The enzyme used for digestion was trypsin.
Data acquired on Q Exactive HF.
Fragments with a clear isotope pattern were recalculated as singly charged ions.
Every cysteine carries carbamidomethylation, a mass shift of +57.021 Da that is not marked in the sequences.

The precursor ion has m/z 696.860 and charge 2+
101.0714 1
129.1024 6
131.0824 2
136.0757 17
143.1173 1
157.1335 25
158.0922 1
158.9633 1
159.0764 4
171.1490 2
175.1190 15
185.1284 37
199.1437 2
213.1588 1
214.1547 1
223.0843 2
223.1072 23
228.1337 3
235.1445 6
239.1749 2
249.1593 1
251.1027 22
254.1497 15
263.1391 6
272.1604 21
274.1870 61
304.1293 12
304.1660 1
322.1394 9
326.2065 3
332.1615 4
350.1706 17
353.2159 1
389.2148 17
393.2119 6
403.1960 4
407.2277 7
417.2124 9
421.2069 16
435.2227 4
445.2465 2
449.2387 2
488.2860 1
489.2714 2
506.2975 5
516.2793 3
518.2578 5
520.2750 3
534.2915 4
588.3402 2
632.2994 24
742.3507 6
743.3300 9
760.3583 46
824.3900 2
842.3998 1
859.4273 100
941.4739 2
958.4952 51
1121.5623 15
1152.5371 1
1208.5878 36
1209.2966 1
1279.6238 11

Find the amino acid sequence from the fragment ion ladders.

The precursor is at m/z 696.860, its charge is 2+, and its neutral mass is 1391.705 Da.

We read the y series from the C-terminus, starting from water plus a proton (19.018):
y1 175.1190: +156.1012 = R
y2 274.1870: +99.0680 = V
y3 389.2148: +115.0278 = D
y4 518.2578: +129.0430 = E
y5 632.2994: +114.0416 = N
y6 760.3583: +128.0589 = Q
y7 859.4273: +99.0690 = V
y8 958.4952: +99.0679 = V
y9 1121.5623: +163.0671 = Y
y10 1208.5878: +87.0255 = S
y11 1279.6238: +71.0360 = A
Going from the last y ion to the whole peptide (MH+): 113.09 = L/I

b ions: N-terminus first, starting mass one proton (1.007):
b2 185.1284: +184.1211 = tentatively A + L/I, order unknown
b3 272.1604: +87.0320 = S
b4 435.2227: +163.0623 = Y
b5 534.2915: +99.0688 = V

Result: IASYVVQNEDVR, 1391.704 Da (calculated). The masses do not tell L from I, so that choice is not read from the ladders.

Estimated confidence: 99%
Peak labels: 175.1190 is y1+, 274.1870 is y2+, 389.2148 is y3+, 518.2578 is y4+, 632.2994 is y5+, 760.3583 is y6+, 859.4273 is y7+, 958.4952 is y8+, 1121.5623 is y9+, 1208.5878 is y10+, 1279.6238 is y11+, 185.1284 is b2+, 272.1604 is b3+, 435.2227 is b4+, 534.2915 is b5+, 158.0922 is y1-NH3+, 742.3507 is y6-H2O+, 743.3300 is y6-NH3+, 842.3998 is y7-NH3+, 421.2069 is y7-H2O++, 941.4739 is y8-NH3+, 254.1497 is b3-H2O+, 417.2124 is b4-H2O+, 516.2793 is b5-H2O+, 157.1335 is a2+, 407.2277 is a4+, 506.2975 is a5+, 131.0824 is internal-AS-CO, 159.0764 is internal-AS, 171.1490 is internal-VV-CO, 199.1437 is internal-VV, 223.1072 is internal-SY-CO, 228.1337 is internal-VQ, 235.1445 is internal-YV-CO, 251.1027 is internal-SY, 263.1391 is internal-YV, 304.1293 is internal-ASY-H2O, 322.1394 is internal-ASY, 332.1615 is internal-SYV-H2O, 350.1706 is internal-SYV, 449.2387 is internal-SYVV, 101.0714 is Imm-Q, 136.0757 is Imm-Y